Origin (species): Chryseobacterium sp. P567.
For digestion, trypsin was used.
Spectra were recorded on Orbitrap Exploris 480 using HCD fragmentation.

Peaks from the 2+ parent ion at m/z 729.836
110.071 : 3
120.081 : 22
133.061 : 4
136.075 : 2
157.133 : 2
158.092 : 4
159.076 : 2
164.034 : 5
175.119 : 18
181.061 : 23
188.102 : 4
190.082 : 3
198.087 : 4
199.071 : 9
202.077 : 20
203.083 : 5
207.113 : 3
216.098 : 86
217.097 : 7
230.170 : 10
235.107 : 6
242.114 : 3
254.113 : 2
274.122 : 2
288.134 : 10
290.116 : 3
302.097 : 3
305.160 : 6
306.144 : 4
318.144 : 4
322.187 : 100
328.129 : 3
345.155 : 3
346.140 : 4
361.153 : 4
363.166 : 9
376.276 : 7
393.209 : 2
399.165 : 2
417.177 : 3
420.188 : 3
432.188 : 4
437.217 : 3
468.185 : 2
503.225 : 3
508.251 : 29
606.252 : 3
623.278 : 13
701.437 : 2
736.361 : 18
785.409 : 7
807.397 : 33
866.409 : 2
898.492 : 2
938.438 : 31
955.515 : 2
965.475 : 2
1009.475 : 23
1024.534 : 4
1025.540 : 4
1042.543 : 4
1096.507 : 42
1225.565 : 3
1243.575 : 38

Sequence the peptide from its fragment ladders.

A neutral mass of 1457.657 Da follows from the precursor at m/z 729.836 with charge 2+.

y series (read from the C-terminus; start 19.018, water plus a proton):
y1 175.119: +156.101 = R
y2 322.187: +147.068 = F
y3 437.217: +115.030 = D
y4 508.251: +71.034 = A
y5 623.278: +115.027 = D
y6 736.361: +113.083 = L/I
y7 807.397: +71.036 = A
y8 938.438: +131.041 = M
y9 1009.475: +71.037 = A
y10 1096.507: +87.032 = S
y11 1243.575: +147.068 = F
Last y ion to MH+: 215.09 = tentatively N + T, or Q + S, order unknown

b series read N-terminus first; origin at a proton (1.007):
b2 216.098: +215.091 = tentatively N + T, or Q + S, order unknown
b3 363.166: +147.068 = F

The steps fix <gap 215.091>FSAMALDADFR, where a mass stands for residues that they leave open. Leu and Ile weigh the same, so both are written L.

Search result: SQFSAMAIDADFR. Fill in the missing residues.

- SQ: calculated 215.091, observed 215.091
Whole peptide: calculated 1457.661 Da, measured 1457.657.

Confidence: 99%
Assignments: immonium F (120.081); y1-NH3+ (158.092); internal-SA (159.076); y1+ (175.119); a2+ (188.102); b2-H2O+ (198.087); b2-NH3+ (199.071); internal-AM (203.083); internal-FS-CO (207.113); b2+ (216.098); internal-FS-H2O (217.097); internal-FS (235.107); internal-AMA (274.122); internal-FSA-H2O (288.134); internal-SAM (290.116); internal-DAD (302.097); y2-NH3+ (305.160); internal-FSA (306.144); y2+ (322.187); b3-H2O+ (345.155); b3-NH3+ (346.140); internal-SAMA (361.153); b3+ (363.166); y3-NH3+ (420.188); b4-H2O+ (432.188); y3+ (437.217); b5-H2O+ (503.225); y4+ (508.251); y5-NH3+ (606.252); y5+ (623.278); y6+ (736.361); y7+ (807.397); y8+ (938.438); y9+ (1009.475); y10+ (1096.507); y11-H2O+ (1225.565); y11+ (1243.575)